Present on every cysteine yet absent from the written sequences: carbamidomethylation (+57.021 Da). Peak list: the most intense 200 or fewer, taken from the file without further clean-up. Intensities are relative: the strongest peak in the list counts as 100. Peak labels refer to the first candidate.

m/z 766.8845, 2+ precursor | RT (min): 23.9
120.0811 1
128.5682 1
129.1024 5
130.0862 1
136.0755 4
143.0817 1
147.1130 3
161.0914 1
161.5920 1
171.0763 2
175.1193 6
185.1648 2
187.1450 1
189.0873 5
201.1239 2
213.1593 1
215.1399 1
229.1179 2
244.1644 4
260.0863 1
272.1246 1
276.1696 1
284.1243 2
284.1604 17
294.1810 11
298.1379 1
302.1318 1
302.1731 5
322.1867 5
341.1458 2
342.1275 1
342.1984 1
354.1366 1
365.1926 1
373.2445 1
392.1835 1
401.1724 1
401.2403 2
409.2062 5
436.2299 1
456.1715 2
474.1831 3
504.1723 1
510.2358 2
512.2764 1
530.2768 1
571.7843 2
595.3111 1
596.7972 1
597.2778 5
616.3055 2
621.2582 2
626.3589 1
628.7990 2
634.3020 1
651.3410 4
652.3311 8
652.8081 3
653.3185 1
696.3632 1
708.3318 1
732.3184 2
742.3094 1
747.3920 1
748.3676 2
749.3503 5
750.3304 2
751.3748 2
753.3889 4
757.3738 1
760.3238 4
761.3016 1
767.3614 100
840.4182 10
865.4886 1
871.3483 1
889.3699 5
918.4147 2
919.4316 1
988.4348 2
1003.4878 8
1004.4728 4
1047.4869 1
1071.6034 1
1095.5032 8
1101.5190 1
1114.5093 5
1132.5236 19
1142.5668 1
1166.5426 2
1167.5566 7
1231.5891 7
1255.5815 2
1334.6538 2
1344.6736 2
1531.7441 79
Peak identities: y1 +K (147.1130), y2 +P (244.1644), y6 (696.3632), y7 +G (753.3889), y8 +S (840.4182), y9 +Y (1003.4878), y10 +E (1132.5236), y11 +V (1231.5891), y11 2+ (616.3055), y12 +L (1344.6736), b2 +ST (189.0873), b3 +L (302.1731), b4 +V (401.2403), b5 +E (530.2768), y1-H2O (129.1024), y1-NH3 (130.0862), y10-H2O (1114.5093), b2-H2O (171.0763), b3-H2O (284.1604), b5-H2O (512.2764), b11-H2O (1142.5668), b11-H2O 2+ (571.7843), a2 (161.0914), a4 (373.2445), VEY internal (392.1835), Imm-Y (136.0755)
Possible peptides:
* STLVEYSGVSHEPK 0.99
PTMs: none; Calculated monoisotopic mass: 1531.7518 Da; Error: +1.7 ppm; Bonds covered: 9 of 13; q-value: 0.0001; Protein match: Receptor-type tyrosine-protein phosphatase O (PTPRO, Q16827); Location: 203-216

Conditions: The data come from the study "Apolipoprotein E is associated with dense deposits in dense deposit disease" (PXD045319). Species sampled: Homo sapiens. The sample: material: laser-microdissected glomeruli (FFPE kidney biopsy). Cleaved with trypsin.